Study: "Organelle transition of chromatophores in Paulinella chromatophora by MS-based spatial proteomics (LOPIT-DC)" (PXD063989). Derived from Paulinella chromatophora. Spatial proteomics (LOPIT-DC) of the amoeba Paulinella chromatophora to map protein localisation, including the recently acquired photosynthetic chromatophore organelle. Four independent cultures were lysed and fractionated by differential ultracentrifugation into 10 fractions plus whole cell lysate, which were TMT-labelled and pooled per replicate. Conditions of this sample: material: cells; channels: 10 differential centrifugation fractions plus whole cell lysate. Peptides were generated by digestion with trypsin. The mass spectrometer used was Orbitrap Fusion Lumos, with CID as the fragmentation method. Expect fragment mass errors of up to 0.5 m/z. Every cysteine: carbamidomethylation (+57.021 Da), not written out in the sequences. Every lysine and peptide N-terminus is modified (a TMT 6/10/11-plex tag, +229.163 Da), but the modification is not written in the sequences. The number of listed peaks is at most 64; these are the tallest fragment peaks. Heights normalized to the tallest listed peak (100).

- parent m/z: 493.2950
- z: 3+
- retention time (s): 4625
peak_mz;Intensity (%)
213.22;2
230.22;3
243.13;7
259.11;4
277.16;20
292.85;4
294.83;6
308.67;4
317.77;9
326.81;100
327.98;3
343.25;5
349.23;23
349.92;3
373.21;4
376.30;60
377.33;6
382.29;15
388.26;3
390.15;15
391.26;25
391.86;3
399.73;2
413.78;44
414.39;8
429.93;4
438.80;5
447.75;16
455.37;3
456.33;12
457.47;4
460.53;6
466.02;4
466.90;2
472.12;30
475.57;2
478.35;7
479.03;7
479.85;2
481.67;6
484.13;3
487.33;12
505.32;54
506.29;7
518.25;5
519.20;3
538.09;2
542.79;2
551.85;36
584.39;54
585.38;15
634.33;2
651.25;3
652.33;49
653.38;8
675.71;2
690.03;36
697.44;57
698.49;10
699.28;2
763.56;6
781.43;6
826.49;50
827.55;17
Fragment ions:
376.30: y1
505.32: y2
652.33: y3
326.81: y3++
781.43: y4
391.26: y4++
447.75: y5++
343.25: b1
456.33: b2
584.39: b3
697.44: b4
349.23: b4++
826.49: b5
413.78: b5++
551.85: b7++
634.33: y3-H2O
382.29: y4-H2O++
377.33: y1 iso1
457.47: b2 iso1
506.29: y2 iso1
585.38: b3 iso1
653.38: y3 iso1
698.49: b4 iso1
827.55: b5 iso1
Candidates, best first:
1. ILQLEM(+15.99)EK: 0.99
Modified residues: oxidation on M6 | Chemical formula: C60[13C]8H118N12[15N]2O19S | Precursor error: +0.3 ppm | Backbone bonds with an ion: 7 of 7 | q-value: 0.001 | Observed mass: 1476.863 Da | Residues the ladder does not order: none